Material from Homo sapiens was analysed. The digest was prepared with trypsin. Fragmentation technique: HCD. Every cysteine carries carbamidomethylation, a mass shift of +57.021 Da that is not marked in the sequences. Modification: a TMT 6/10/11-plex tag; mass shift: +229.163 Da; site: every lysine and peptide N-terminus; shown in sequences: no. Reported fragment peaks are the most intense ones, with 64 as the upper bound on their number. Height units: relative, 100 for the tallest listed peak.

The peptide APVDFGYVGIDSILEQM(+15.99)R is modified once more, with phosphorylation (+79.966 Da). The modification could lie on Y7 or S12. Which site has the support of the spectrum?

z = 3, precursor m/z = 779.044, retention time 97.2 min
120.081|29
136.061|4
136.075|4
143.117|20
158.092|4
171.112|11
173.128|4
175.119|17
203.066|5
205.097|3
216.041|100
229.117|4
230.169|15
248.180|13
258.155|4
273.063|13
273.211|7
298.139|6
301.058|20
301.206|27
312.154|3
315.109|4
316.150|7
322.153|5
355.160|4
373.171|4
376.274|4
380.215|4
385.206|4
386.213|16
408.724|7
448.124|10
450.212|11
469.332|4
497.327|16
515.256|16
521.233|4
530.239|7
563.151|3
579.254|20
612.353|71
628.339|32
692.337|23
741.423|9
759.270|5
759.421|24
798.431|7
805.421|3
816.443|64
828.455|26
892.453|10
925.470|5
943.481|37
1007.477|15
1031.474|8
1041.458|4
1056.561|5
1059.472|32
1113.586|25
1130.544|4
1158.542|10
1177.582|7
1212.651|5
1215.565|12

Putting the modification on Y7 matches y8 at 1007.477, b7 at 1059.472 and b9 at 1215.565; putting it on S12 does not. The peptide is APVDFGY(+79.97)VGIDSILEQM(+15.99)R, with the modification on Y7.

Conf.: very strong
What each peak is: 175.119 (y1 +R), 322.153 (y2 +M(+15.99)), 450.212 (y3 +Q), 579.254 (y4 +E), 692.337 (y5 +L), 805.421 (y6 +I), 892.453 (y7 +S), 1007.477 (y8 +D), 1177.582 (y10 +GI), 301.206 (b1 +A), 497.327 (b3 +PV), 612.353 (b4 +D), 759.421 (b5 +F), 816.443 (b6 +G), 1059.472 (b7 +Y(+79.97)), 1158.542 (b8 +V), 1215.565 (b9 +G), 158.092 (y1-17), 258.155 (y2-64), 386.213 (y3-64), 515.256 (y4-64), 628.339 (y5-64), 741.423 (y6-64), 828.455 (y7-64), 943.481 (y8-64), 1056.561 (y9-64), 1113.586 (y10-64), 1212.651 (y11-64), 798.431 (b6-18), 1041.458 (b7-18), 273.211 (a1), 469.332 (a3), 1031.474 (a7), 1130.544 (a8), 143.117 (internal GI-28), 171.112 (internal GI), 203.066 (internal DS), 205.097 (internal FG), 229.117 (internal ID), 273.063 (internal GY(+79.97)-28), 298.139 (internal IDS-18), 301.058 (internal GY(+79.97)), 312.154 (internal PVD), 316.150 (internal IDS), 373.171 (internal GIDS), 385.206 (internal VGID), 448.124 (internal FGY(+79.97)), 563.151 (internal DFGY(+79.97)), 759.270 (internal PVDFGY(+79.97)), 120.081 (immonium F), 136.075 (immonium Y), 216.041 (immonium Y(ph)), 230.169 (intact tag)